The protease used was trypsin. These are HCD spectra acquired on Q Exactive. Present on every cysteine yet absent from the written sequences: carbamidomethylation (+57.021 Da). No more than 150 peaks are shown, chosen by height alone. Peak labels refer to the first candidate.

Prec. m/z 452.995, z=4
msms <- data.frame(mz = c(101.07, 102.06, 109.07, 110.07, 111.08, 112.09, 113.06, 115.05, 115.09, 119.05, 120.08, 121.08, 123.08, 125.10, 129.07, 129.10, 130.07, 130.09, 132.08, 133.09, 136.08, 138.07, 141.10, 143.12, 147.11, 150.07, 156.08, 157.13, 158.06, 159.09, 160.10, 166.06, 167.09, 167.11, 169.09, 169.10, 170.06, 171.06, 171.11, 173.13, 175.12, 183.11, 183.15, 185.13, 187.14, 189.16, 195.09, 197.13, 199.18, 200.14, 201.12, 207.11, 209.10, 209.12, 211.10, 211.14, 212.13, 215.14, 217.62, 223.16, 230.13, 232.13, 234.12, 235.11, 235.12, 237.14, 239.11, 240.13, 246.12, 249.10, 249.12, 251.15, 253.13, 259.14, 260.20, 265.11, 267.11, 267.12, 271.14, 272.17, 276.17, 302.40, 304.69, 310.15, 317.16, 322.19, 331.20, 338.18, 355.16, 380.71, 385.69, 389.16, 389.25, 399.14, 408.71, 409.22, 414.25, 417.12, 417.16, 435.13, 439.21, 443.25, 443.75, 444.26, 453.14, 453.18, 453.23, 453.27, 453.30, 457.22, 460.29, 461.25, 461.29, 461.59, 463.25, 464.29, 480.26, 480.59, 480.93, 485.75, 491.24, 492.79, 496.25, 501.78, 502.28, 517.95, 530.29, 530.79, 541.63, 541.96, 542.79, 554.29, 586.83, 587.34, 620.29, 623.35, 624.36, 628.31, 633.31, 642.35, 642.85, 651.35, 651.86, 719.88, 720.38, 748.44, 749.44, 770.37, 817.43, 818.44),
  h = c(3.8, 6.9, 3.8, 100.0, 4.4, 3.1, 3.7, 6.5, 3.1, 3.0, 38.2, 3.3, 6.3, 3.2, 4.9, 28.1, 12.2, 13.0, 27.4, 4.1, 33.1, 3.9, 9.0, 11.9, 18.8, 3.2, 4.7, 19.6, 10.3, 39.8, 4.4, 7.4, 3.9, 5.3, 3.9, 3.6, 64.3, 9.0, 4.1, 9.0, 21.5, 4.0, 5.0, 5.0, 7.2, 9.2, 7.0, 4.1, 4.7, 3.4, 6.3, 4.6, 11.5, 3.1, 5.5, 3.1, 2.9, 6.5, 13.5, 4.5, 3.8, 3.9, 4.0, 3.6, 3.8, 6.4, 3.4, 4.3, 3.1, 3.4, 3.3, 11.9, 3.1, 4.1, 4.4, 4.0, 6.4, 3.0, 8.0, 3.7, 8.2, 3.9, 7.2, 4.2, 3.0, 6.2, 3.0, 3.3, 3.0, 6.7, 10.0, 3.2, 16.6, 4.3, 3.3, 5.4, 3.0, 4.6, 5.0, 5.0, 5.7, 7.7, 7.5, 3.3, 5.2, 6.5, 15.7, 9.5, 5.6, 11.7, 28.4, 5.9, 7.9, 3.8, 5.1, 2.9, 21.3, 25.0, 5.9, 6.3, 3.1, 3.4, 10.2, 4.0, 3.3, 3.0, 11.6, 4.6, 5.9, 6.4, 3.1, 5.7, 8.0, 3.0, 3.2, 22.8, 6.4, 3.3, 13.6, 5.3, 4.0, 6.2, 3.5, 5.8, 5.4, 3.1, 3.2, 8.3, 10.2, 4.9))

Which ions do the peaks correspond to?
175.12 = y1, 276.17 = y2, 389.25 = y3, 460.29 = y4, 623.35 = y5, 380.71 = y6 2+, 817.43 = y7, 409.22 = y7 2+, 530.29 = y8 2+, 586.83 = y9 2+, 651.35 = y10 2+, 719.88 = y11 2+, 480.26 = y11 3+, 517.95 = y12 3+, 541.63 = y13 3+, 259.14 = y2-NH3, 642.35 = y10-H2O 2+, 310.15 = b5-H2O 2+, 230.13 = a2, 322.19 = int. ALH, 102.06 = E immonium, 110.07 = H immonium, 112.09 = R-NH3 immonium, 136.08 = Y immonium, 159.09 = W immonium, 111.08 = H immonium isotope, 160.10 = W immonium isotope, 461.29 = y4 isotope, 480.59 = y11 3+ isotope, 480.93 = y11 3+ 2nd isotope, 530.79 = y8 2+ isotope, 541.96 = y13 3+ isotope, 587.34 = y9 2+ isotope, 624.36 = y5 isotope, 642.85 = y10-H2O 2+ isotope, 651.86 = y10 2+ isotope, 720.38 = y11 2+ isotope, 818.44 = y7 isotope

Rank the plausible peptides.
WALHELK(+114.04)GHYAITR (0.99)